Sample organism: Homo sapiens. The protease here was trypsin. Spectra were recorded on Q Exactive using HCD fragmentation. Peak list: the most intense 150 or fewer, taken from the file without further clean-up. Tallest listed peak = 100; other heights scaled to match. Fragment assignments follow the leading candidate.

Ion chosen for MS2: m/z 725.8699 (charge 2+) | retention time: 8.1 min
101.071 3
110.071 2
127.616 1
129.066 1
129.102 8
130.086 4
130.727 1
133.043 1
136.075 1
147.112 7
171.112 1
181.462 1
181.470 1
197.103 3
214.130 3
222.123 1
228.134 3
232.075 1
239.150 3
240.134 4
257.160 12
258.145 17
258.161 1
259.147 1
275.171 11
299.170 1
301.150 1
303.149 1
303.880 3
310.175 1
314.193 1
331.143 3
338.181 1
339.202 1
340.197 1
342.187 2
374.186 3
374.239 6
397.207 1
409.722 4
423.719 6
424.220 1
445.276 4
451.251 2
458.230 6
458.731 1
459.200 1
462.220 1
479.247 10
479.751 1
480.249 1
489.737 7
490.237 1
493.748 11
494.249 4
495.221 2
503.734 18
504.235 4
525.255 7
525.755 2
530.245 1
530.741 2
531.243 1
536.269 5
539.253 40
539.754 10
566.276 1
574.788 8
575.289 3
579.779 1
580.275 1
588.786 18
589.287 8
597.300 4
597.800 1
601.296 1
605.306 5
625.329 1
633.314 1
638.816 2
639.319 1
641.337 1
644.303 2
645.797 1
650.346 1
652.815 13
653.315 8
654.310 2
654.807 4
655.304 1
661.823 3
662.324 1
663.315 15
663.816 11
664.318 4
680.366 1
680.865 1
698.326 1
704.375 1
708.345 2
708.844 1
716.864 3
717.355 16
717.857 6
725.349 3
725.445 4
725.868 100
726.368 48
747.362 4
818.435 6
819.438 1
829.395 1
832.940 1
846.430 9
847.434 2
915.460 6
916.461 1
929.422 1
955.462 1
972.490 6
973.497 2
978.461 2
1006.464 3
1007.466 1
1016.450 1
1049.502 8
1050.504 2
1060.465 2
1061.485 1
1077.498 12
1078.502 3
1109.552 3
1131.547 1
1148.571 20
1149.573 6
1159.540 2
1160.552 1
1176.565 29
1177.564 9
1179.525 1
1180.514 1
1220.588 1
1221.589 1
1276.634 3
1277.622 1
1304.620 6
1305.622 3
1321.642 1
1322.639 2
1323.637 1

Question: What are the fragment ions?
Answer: 147.112 is y1+ +K, 275.171 is y2+ +Q, 374.239 is y3+ +V, 445.276 is y4+ +A, 605.306 is y5+ +C(+57.02), 704.375 is y6+ +V, 972.490 is y9+ +GPN, 1109.552 is y10+ +H, 214.130 is b2+ +GR, 342.187 is b3+ +Q, 479.247 is b4+ +H, 536.269 is b5+ +G, 633.314 is b6+ +P, 747.362 is b7+ +N, 374.186 is b7++, 846.430 is b8+ +V, 423.719 is b8++, 1006.464 is b9+ +C(+57.02), 503.734 is b9++, 1077.498 is b10+ +A, 539.253 is b10++, 1176.565 is b11+ +V, 588.786 is b11++, 1304.620 is b12+ +Q, 652.815 is b12++, 129.102 is y1-H2O+, 130.086 is y1-NH3+, 257.160 is y2-H2O+, 258.145 is y2-NH3+, 955.462 is y9-NH3+, 1220.588 is y11-NH3+, 197.103 is b2-NH3+, 462.220 is b4-NH3+, 495.221 is b9-NH3++, 1060.465 is b10-NH3+, 530.245 is b10-H2O++, 530.741 is b10-NH3++, 1159.540 is b11-NH3+, 579.779 is b11-H2O++, 644.303 is b12-NH3++, 314.193 is a3+, 451.251 is a4+, 818.435 is a8+, 978.461 is a9+, 1049.502 is a10+, 1148.571 is a11+, 1276.634 is a12+, 716.864 is p-H2O++, 717.355 is p-NH3++, 725.868 is p++, 171.112 is int. AV, 228.134 is int. VQ, 232.075 is int. C(+57.02)A, 299.170 is int. AVQ, 331.143 is int. VC(+57.02)A, 459.200 is int. C(+57.02)AVQ, 101.071 is imm(Q), 110.071 is imm(H), 133.043 is imm(C(cam)), 259.147 is y2-NH3+ M+1, 424.220 is b8++ M+1, 480.249 is b4+ M+1, 504.235 is b9++ M+1, 531.243 is b10-NH3++ M+1, 539.754 is b10++ M+1, 589.287 is b11++ M+1, 653.315 is b12++ M+1, 717.857 is p-NH3++ M+1, 726.368 is p++ M+1, 819.438 is a8+ M+1, 847.434 is b8+ M+1, 973.497 is y9+ M+1, 1007.466 is b9+ M+1, 1050.504 is a10+ M+1, 1078.502 is b10+ M+1, 1149.573 is a11+ M+1, 1160.552 is b11-NH3+ M+1, 1177.564 is b11+ M+1, 1221.589 is y11-NH3+ M+1, 1305.622 is b12+ M+1

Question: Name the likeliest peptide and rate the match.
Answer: GRQHGPNVC(+57.02)AVQK [high]

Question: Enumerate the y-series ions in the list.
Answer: y1, y2, y3, y4, y5, y6, y9 and y10.

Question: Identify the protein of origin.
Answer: Transforming growth factor-beta-induced protein ig-h3 (TGFBI, Q15582), residues 41 to 53.